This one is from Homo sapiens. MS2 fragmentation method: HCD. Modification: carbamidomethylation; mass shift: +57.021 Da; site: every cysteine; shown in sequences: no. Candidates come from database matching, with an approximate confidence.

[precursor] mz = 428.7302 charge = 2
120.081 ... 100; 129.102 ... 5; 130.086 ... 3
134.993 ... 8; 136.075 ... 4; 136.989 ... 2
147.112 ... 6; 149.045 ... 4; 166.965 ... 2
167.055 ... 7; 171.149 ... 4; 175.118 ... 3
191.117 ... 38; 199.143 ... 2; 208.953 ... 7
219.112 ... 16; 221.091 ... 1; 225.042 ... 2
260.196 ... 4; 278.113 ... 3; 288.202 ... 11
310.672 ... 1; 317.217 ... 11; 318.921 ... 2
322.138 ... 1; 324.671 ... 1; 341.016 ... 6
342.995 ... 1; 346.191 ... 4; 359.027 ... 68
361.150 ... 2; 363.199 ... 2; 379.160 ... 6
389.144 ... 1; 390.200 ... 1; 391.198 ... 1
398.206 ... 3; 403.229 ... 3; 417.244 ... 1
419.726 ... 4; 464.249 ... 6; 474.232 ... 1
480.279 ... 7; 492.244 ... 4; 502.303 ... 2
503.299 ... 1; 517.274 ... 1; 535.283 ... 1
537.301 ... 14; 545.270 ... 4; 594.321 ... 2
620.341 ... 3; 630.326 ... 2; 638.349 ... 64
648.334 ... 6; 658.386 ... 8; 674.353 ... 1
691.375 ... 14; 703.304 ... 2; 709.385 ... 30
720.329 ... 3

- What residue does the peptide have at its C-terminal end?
  Lysine, i.e. K.

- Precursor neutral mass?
  Using (m/z − 1.00728) × 2, the mass is 855.446 Da.

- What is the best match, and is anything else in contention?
  1) FATGYGLK (confidence 99%)

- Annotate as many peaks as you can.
  F immonium at 120.081 | y6 at 638.349 | a2 at 191.117 | y7 at 709.385 | b2 at 219.112 | y5 at 537.301 | y7-H2O at 691.375 | y3 at 317.217 | y4 at 480.279 | internal TGYG at 379.160 | y1 at 147.112 | y1-H2O at 129.102 | y2 at 260.196 | precursor-H2O²⁺ at 419.726 | Y immonium at 136.075 | y7-H2O²⁺ at 346.191 | y1-NH3 at 130.086 | y6-H2O at 620.341 | internal GYG at 278.113 | internal GY at 221.091 | internal TGY at 322.138 | internal GYGL at 391.198 | y6-H2O²⁺ at 310.672

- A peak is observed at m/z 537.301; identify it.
  Peak m/z 537.301 -> y5: the last 5 residues (GYGLK), charge 1+.

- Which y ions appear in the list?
  y1, y2, y3, y4, y5, y6 and y7.

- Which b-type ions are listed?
  b2.

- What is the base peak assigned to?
  It is F immonium at m/z 120.081: the immonium ion of phenylalanine.